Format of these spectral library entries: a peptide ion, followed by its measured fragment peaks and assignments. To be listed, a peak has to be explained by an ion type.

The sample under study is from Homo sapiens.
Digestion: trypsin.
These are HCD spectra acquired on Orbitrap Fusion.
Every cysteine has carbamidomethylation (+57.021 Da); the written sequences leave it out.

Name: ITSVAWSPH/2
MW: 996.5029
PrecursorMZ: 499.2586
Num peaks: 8
156.077 48 y1
187.143 22 a2
235.119 49 y2-H2O
253.130 100 y2
284.159 19 b3-H2O
340.160 17 y3
526.246 17 y4
597.284 18 y5
Confidence: 99%

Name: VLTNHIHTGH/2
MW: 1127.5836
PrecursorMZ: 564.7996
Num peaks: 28
156.077 100 y1
185.165 76 a2
195.087 5 y2-H2O
213.099 47 y2
213.159 32 b2
239.115 7 int. HT
251.150 5 int. HI
296.136 8 y3-H2O
314.146 49 y3
351.178 19 y6 2+
353.157 20 int. TNH
408.199 7 y7 2+
433.193 26 y4-H2O
449.718 9 y8-H2O 2+
451.205 75 y4
458.720 45 y8 2+
466.238 22 int. LTNH
506.752 7 y9-NH3 2+
515.264 44 y9 2+
546.275 7 y5-H2O
556.292 18 p-NH3 2+
678.390 25 b6
701.347 41 y6
815.388 29 y7
916.432 54 y8
955.512 6 b9-H2O
973.528 8 b9
1029.524 7 y9
Confidence: 99%